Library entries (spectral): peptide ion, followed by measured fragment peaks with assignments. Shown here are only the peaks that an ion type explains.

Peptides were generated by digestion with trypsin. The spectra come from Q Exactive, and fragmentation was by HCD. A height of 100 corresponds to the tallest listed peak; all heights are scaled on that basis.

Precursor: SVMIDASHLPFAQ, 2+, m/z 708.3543
• 187.108 : 100 b2
• 201.088 : 12 y2-NH3
• 218.114 : 47 y2
• 296.136 : 10 internal ASH
• 316.167 : 35 internal PFA
• 318.147 : 48 b3
• 338.184 : 12 internal SHL
• 360.158 : 10 internal MID
• 409.222 : 13 internal ASHL
• 411.161 : 58 internal DASH
• 462.238 : 62 y4
• 575.320 : 28 y5
• 617.296 : 7 b6
• 686.312 : 9 b7-H2O
• 823.378 : 13 b8-H2O
• 841.382 : 30 b8
• 954.471 : 13 b9
• 985.477 : 11 y9
ID confidence: 0.99

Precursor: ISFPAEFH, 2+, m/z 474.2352
• 183.113 : 27 b2-H2O
• 201.124 : 72 b2
• 285.133 : 15 y2-H2O
• 298.140 : 92 internal PAE
• 300.643 : 63 y5(2+)
• 303.146 : 100 y2
• 432.186 : 14 y3
• 445.209 : 41 internal FPAE
• 503.226 : 34 y4
• 600.277 : 74 y5
ID confidence: 0.98

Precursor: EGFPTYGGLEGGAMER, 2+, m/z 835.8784
• 181.098 : 23 internal PT-H2O
• 187.071 : 17 b2
• 199.108 : 24 internal PT
• 221.093 : 2 internal YG
• 228.133 : 2 internal GGL
• 244.093 : 3 internal EGG
• 278.114 : 4 internal YGG
• 304.162 : 2 y2
• 334.139 : 2 b3
• 344.161 : 9 internal PTY-H2O
• 362.174 : 3 internal PTY
• 418.178 : 4 y3-NH3
• 435.201 : 3 y3
• 563.261 : 3 y5
• 603.251 : 4 y6-NH3
• 620.283 : 50 y6
• 669.312 : 14 y13(2+)
• 731.315 : 3 y7-H2O
• 749.325 : 35 y7
• 862.414 : 10 y8
• 919.434 : 29 y9
• 976.453 : 100 y10
• 1139.516 : 82 y11
• 1240.565 : 37 y12
• 1337.614 : 40 y13
ID confidence: 0.99

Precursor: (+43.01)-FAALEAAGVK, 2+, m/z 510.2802
• 185.129 : 12 internal AL
• 191.082 : 97 b1
• 200.103 : 4 internal AAG
• 201.088 : 2 internal EA
• 228.136 : 2 internal AGV
• 243.134 : 10 internal LE
• 246.182 : 10 y2
• 254.115 : 10 internal EAA-H2O
• 262.119 : 100 b2
• 272.124 : 2 internal EAA
• 299.172 : 5 internal AAGV
• 303.203 : 31 y3
• 314.171 : 20 internal ALE
• 329.147 : 4 internal EAAG
• 333.156 : 23 b3
• 374.241 : 34 y4
• 385.211 : 9 internal AALE
• 445.279 : 37 y5
• 556.310 : 13 y6-H2O
• 574.321 : 46 y6
• 687.405 : 50 y7
• 758.441 : 55 y8
• 829.482 : 36 y9
ID confidence: 0.90

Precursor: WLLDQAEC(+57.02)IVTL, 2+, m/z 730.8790
• 215.139 : 19 y2-H2O
• 233.149 : 100 y2
• 272.176 : 57 a2
• 300.170 : 13 b2
• 357.178 : 9 internal LDQ
• 413.256 : 11 b3
• 428.211 : 11 internal LDQA
• 444.174 : 12 internal DQAE
• 528.282 : 16 b4
• 727.387 : 15 b6
• 856.404 : 11 b7
ID confidence: 0.99